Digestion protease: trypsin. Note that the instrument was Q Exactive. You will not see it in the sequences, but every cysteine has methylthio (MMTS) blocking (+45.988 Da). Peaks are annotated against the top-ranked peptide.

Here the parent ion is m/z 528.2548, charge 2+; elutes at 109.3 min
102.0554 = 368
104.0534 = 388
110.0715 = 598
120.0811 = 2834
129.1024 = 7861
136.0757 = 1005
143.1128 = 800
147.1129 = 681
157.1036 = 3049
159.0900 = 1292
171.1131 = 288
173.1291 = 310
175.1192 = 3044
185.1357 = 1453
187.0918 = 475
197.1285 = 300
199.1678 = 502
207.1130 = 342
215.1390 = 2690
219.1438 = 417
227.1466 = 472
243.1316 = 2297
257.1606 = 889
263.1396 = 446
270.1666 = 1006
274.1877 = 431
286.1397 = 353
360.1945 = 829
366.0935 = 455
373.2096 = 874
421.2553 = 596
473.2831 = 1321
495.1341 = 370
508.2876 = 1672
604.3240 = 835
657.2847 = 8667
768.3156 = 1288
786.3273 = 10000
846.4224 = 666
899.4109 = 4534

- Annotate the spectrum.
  {"175.1192": "y(1) +R", "274.1877": "y(2) +V", "421.2553": "y(3) +F", "508.2876": "y(4) +S", "657.2847": "y(5) +C", "786.3273": "y(6) +E", "899.4109": "y(7) +I", "257.1606": "y(2)-NH3", "768.3156": "y(6)-H2O", "129.1024": "a(2)", "215.1390": "int(IE-CO)", "243.1316": "int(IE)", "102.0554": "Imm-E", "120.0811": "Imm-F"}

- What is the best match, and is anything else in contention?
  GVIECSFVR (99%)

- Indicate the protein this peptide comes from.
  Malate dehydrogenase (MDH2, E1BVT3), residues 270 to 278.

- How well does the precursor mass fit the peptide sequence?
  The calculated m/z comes out at 528.2543, for an error of +1.0 ppm.

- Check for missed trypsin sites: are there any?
  It has none.